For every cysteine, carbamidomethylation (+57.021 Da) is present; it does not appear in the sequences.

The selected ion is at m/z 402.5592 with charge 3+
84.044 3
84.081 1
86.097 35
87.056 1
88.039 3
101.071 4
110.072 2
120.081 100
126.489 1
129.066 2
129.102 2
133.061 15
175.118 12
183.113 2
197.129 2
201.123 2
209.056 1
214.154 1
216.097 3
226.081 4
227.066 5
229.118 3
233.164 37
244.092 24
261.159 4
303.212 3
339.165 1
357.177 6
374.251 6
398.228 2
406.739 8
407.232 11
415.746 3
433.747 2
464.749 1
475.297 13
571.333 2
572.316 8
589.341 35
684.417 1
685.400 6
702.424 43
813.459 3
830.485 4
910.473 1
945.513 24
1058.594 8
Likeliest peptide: FLDQLNTAKR
Match confidence: very strong
Mods: none
Bonds covered: 9 of 9
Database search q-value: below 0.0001
Protein match: Lysyl-tRNA synthetase (SMACR_00209, A0A8S9A8Y3)
Protein positions: 473-482
Protein's organism: Sordaria macrospora
Neutral mass: 1204.656 Da
Order not fixed by the main ion series: none
Interpreted peaks:
ion	m/z
y1	175.12
y2	303.21
y3	374.25
y4	475.30
y5	589.34
y6	702.42
y7	830.49
y7^2	415.75
y8	945.51
y9	1058.59
b2	261.16
y5-H2O	571.33
y5-NH3	572.32
y6-H2O	684.42
y6-NH3	685.40
y7-NH3	813.46
y7-H2O^2	406.74
y7-NH3^2	407.23
y8-NH3^2	464.75
a2	233.16
LD-CO internal	201.12
NT internal	216.10
LD internal	229.12
DQ internal	244.09
LDQ internal	357.18
imm(Q-NH3)	84.04
imm(K-NH3)	84.08
imm(L/I)	86.10
imm(N)	87.06
imm(D)	88.04
imm(Q)	101.07
imm(F)	120.08

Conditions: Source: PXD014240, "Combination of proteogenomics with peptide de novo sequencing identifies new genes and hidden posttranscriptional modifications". The sample was prepared from Sordaria macrospora. enzyme=trypsin.